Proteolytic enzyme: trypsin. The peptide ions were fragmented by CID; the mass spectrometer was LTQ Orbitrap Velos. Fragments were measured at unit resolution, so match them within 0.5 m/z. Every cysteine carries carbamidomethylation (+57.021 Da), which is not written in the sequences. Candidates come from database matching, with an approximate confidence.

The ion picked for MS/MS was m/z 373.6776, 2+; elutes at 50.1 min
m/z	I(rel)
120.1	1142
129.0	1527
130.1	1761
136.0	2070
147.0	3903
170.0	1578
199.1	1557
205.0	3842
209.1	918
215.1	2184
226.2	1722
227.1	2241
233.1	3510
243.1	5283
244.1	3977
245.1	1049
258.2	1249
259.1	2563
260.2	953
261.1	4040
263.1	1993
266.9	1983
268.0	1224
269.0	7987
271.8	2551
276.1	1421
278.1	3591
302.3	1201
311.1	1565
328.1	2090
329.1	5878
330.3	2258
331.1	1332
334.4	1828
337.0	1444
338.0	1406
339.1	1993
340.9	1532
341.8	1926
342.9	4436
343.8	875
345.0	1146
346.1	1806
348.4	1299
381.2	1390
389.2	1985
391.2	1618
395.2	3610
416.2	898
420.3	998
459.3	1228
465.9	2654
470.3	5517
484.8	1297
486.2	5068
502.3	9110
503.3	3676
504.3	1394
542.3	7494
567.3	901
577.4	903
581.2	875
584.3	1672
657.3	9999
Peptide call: EGGNQNK
How sure: 0.55
Not ruled out: CSPASPK (prob. 0.15); other (prob. 0.30)
The evidence is split between these peptides.
Fragment assignments for the first candidate:
147.0  y1
226.2  b3-H2O
243.1  y2-H2O
261.1  y2
389.2  y3
486.2  b5